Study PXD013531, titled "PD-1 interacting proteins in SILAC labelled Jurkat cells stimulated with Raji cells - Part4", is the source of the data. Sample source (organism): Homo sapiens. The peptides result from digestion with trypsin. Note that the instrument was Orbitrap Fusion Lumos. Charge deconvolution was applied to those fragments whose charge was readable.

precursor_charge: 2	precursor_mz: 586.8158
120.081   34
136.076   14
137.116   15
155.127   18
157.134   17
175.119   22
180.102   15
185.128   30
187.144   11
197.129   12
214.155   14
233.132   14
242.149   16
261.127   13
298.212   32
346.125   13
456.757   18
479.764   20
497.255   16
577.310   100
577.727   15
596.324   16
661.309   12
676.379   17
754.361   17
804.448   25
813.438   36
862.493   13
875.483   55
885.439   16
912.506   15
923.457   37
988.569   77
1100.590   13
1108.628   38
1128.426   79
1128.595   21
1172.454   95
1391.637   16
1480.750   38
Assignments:
  175.119 y1
  577.310 y5
  676.379 y6
  813.438 y7
  912.506 y8
  456.757 y8^2
  261.127 b2
  497.255 b4
  596.324 b5
  197.129 b2-64
  233.132 a2
  120.081 immonium F
Putative IDs:
  M[Oxidation]IVHVPFGTR - confident
Modified residues: oxidation on M1
Calculated mass: 1171.6172 Da
Precursor mass error: -0.1 ppm
Matched intensity: 29%
Bonds covered: 5 of 9
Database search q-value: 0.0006
Source protein: Biotin--protein ligase (HLCS, P50747)
Organism: Homo sapiens